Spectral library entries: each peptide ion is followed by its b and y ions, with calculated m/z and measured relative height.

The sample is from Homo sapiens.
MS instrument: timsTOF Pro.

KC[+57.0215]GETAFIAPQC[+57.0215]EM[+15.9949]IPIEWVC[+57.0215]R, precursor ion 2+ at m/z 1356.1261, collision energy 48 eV
647.2817 [30%] <b6>
749.3399 [64%] <y5>
794.3502 [100%] <b7>
907.4342 [56%] <b8>
1348.6388 [49%] <y10>

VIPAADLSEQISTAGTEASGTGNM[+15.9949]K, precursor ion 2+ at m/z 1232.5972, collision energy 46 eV
294.1482 [63%] <y2>
310.2125 [48%] <b3>
465.2126 [30%] <y4>
566.2603 [80%] <y5>
567.3137 [59%] <b6>
623.2817 [51%] <y6>
680.3978 [57%] <b7>
710.3138 [12%] <y7>
767.4298 [65%] <b8>
781.3509 [53%] <y8>
896.4724 [12%] <b9>
910.3935 [53%] <y9>
1024.5310 [16%] <b10>
1068.4626 [54%] <y11>
1137.6150 [14%] <b11>
1139.4998 [31%] <y12>
1224.6471 [100%] <b12>
1325.6947 [12%] <b13>
1327.5795 [12%] <y14>
1396.7318 [16%] <b14>
1440.6635 [36%] <y15>

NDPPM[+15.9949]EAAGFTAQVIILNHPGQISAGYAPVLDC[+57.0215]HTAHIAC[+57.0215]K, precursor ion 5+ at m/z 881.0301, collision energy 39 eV
230.0771 [26%] <b2>
307.1435 [64%] <y2>
327.1299 [34%] <b3>
350.1840 [20%] <y6++>
378.1806 [40%] <y3>
424.1827 [23%] <b4>
469.2373 [34%] <y8++>
491.2646 [17%] <y4>
549.2526 [28%] <y9++>
571.2181 [30%] <b5>
606.7661 [26%] <y10++>
628.3235 [31%] <y5>
663.3081 [45%] <y11++>
699.3607 [22%] <y6>
700.2607 [38%] <b6>
712.8423 [11%] <y12++>
761.3687 [78%] <y13++>
771.2978 [40%] <b7>
796.8872 [25%] <y14++>
800.4083 [36%] <y7>
842.3349 [46%] <b8>
878.4189 [31%] <y15++>
899.3564 [100%] <b9>
906.9296 [42%] <y16++>
937.4672 [20%] <y8>
942.4482 [23%] <y17++>
985.9642 [50%] <y18++>
1018.4990 [16%] <b19++>
1046.4248 [36%] <b10>
1097.4979 [18%] <y9>
1106.5355 [4%] <y20++>
1135.0463 [14%] <y21++>
1147.4724 [19%] <b11>
1159.5653 [9%] <b22++>
1183.5726 [37%] <y22++>
1212.5248 [11%] <y10>
1216.1074 [9%] <b23++>
1218.5095 [16%] <b12>
1252.1021 [13%] <y23++>
1295.1420 [23%] <b25++>
1309.1235 [19%] <y24++>
1323.6527 [18%] <b26++>
1325.6089 [11%] <y11>
1346.5681 [30%] <b13>
1365.6656 [16%] <y25++>
1478.7496 [19%] <y27++>
1521.7301 [12%] <y13>

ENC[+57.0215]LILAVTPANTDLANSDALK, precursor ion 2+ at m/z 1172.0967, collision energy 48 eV
331.2340 [43%] <y3>
404.1234 [42%] <b3>
446.2609 [51%] <y4>
517.2075 [52%] <b4>
533.2930 [25%] <y5>
630.2916 [100%] <b5>
647.3359 [42%] <y6>
718.3730 [16%] <y7>
743.3756 [71%] <b6>
814.4128 [34%] <b7>
831.4570 [29%] <y8>
913.4811 [75%] <b8>
946.4840 [30%] <y9>
1014.5289 [55%] <b9>
1047.5317 [34%] <y10>
1161.5746 [25%] <y11>
1182.6188 [34%] <b11>
1232.6117 [38%] <y12>
1329.6644 [74%] <y13>
1430.7122 [29%] <y14>
1529.7805 [30%] <y15>
1600.8177 [27%] <y16>

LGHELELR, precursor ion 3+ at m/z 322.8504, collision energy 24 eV
288.2030 [92%] <y2>
308.1717 [42%] <b3>
417.2456 [22%] <y3>
427.2299 [26%] <y7++>
437.2143 [27%] <b4>
530.3297 [56%] <y4>
659.3723 [100%] <y5>
679.3409 [38%] <b6>